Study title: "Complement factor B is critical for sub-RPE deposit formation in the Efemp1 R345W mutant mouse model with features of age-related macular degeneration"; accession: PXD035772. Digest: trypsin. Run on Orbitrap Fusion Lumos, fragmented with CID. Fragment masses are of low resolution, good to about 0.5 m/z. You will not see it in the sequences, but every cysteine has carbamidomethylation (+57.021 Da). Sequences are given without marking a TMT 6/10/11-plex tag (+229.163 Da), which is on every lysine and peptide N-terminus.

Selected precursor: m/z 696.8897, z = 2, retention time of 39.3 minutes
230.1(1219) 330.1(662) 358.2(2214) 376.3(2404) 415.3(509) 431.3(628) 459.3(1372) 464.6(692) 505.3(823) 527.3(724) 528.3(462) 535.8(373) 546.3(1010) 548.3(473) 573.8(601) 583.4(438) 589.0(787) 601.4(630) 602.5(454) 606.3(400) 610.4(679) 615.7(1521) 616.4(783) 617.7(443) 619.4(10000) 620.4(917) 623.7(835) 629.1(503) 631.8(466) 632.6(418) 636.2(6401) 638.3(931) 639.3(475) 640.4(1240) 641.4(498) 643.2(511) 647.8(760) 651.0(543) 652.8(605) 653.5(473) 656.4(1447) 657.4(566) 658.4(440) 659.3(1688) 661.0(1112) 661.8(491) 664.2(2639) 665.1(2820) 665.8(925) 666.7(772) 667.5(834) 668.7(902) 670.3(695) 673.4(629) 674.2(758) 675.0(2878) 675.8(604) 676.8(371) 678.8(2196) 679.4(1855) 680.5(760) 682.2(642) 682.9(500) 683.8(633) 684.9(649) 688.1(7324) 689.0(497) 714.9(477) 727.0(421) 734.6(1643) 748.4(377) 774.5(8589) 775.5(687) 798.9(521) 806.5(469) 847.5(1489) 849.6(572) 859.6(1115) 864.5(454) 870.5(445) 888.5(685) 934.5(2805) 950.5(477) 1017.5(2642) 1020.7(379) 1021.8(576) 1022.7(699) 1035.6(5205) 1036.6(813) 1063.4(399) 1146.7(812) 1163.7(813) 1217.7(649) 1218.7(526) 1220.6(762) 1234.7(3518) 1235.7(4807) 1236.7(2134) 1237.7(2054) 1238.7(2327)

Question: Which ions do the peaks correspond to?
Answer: 619.4 y(3)+, 774.5 b(5)+, 688.1 prec-H2O++, 1035.6 y(7)+, 934.5 y(6)+, 1017.5 b(7)+, 376.3 y(1)+, 358.2 b(1)+, 659.3 b(4)+, 734.6 y(4)+, 847.5 y(5)+, 459.3 b(2)+, 546.3 b(3)+, 620.4 y(3)+ 13C, 505.3 y(2)+, 1036.6 y(7)+ 13C, 775.5 b(5)+ 13C, 888.5 b(6)+, 601.4 y(3)-H2O+, 431.3 a(2)+, 870.5 b(6)-H2O+

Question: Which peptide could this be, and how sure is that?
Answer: QTSLDNEK
P(correct): 0.99